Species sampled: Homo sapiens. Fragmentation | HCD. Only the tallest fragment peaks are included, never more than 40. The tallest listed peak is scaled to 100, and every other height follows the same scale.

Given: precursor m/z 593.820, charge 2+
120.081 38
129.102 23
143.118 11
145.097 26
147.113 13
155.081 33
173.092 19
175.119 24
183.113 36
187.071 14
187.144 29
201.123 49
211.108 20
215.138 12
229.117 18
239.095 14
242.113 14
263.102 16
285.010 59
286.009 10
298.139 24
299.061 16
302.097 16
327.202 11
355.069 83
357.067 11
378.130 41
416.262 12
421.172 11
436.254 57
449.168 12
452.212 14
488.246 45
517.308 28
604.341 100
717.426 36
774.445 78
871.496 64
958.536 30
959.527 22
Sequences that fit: {"EVSPGLSTLQR": "90%"}
Intensity explained: 54% | Cleavages seen: 8 of 10 | Protein's organism: Homo sapiens | Precursor neutral mass: 1185.625 Da | Order taken from the database: E1-V2, L9-Q10
Ion assignments:
120.081 38 ?
129.102 23 ?
143.118 11 ?
145.097 26 ?
147.113 13 ?
155.081 33 internal-PG
173.092 19 ?
175.119 24 y1
183.113 36 ?
187.071 14 ?
187.144 29 internal-TL-CO
201.123 49 a2
211.108 20 b2-H2O
215.138 12 internal-TL
229.117 18 b2
239.095 14 ?
242.113 14 internal-SPG
263.102 16 ?
285.010 59 ?
286.009 10 ?
298.139 24 b3-H2O
299.061 16 ?
302.097 16 ?
327.202 11 ?
355.069 83 ?
357.067 11 ?
378.130 41 ?
416.262 12 y3
421.172 11 ?
436.254 57 y8 2+
449.168 12 ?
452.212 14 b5-H2O
488.246 45 ?
517.308 28 y4
604.341 100 y5
717.426 36 y6
774.445 78 y7
871.496 64 y8
958.536 30 y9
959.527 22 ?